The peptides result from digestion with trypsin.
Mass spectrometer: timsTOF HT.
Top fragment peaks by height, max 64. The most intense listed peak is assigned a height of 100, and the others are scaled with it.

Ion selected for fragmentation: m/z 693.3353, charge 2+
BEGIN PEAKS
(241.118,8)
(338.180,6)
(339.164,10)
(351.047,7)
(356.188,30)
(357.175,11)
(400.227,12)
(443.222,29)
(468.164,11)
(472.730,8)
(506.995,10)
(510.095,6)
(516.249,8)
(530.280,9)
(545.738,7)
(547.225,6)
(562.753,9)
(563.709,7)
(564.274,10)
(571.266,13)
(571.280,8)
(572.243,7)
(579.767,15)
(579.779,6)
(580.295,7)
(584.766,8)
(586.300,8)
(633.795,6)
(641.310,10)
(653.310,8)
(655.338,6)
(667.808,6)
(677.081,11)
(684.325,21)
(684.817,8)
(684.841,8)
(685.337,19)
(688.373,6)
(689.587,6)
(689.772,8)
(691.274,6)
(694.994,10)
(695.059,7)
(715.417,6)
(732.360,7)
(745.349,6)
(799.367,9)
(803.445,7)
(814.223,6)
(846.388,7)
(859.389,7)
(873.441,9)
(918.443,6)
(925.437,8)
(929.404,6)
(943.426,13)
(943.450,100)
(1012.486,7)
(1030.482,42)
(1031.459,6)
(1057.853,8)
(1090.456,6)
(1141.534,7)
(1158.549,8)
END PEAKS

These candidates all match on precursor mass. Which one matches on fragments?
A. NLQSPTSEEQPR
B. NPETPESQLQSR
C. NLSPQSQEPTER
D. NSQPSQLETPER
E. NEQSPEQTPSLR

A

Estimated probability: 99%
Peaks accounted for:
943.450 → y8
1030.482 → y9
356.188 → b3
443.222 → b4
684.325 → prec-H2O²⁺
571.266 → y10-NH3²⁺
400.227 → y3
339.164 → b3-NH3
1158.549 → y10
925.437 → y8-H2O
684.817 → prec-NH3²⁺
846.388 → y7
1141.534 → y10-NH3
1012.486 → y9-H2O
579.779 → y10²⁺
338.180 → b3-H2O
745.349 → y6